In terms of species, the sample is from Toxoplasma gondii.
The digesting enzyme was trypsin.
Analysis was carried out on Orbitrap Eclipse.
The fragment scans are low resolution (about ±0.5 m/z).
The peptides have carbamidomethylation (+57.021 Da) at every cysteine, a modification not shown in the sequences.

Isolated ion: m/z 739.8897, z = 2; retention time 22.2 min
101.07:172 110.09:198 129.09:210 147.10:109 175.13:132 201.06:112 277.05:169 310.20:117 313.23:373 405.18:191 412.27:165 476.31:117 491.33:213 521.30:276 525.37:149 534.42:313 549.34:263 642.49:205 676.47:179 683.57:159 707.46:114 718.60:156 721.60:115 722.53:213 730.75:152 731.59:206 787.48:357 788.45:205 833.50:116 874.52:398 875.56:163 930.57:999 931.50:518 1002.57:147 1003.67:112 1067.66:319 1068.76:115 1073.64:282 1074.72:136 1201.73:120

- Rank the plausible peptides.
  LAQVHPNLDSTQR
Match probability: 0.99
Not ruled out: none in contention

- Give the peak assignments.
  Imm-H: 110.09
y1: 175.13
b3: 313.23
b4: 412.27
y4: 491.33
a5: 521.30
y9-H2O++: 525.37
y9++: 534.42
b5: 549.34
y12++: 683.57
precursor-H2O++: 730.75
y7: 833.50
y8: 930.57
y8 isotope: 931.50
y9: 1067.66
y9 isotope: 1068.76